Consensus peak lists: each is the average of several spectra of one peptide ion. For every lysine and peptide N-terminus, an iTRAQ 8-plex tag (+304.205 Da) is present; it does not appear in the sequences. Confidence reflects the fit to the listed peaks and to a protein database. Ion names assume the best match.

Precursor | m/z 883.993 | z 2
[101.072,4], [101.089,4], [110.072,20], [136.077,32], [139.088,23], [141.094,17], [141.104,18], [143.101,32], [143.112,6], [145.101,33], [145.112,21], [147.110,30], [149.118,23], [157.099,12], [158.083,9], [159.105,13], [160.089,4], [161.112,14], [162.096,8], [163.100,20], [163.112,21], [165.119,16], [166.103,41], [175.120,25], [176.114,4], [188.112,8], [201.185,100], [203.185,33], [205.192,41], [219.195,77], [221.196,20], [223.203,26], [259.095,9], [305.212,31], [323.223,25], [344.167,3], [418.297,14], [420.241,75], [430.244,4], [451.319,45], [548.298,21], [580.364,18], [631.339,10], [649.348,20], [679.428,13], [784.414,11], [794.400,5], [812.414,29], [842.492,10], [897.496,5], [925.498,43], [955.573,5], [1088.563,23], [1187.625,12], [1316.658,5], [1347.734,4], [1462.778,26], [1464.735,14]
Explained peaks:
451.319 y1
580.364 y2
679.428 y3
842.492 y4
955.573 y5
1347.734 y8
420.241 b1
548.298 b2
649.348 b3
812.414 b4
925.498 b5
1088.563 b6
1187.625 b7
1316.658 b8
631.339 b3-H2O
794.400 b4-H2O
784.414 a4
897.496 a5
101.072 immonium Q
136.077 immonium Y
305.212 tag ion
Call: DQTYLYVEK 99%
Formula: C67[13C]14H127N17[15N]2O24
Bonds covered: 8 of 8
Species: Escherichia coli
Residues the ladder does not order: none

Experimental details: The origin of the sample is Escherichia coli. Precursor fragmentation: HCD.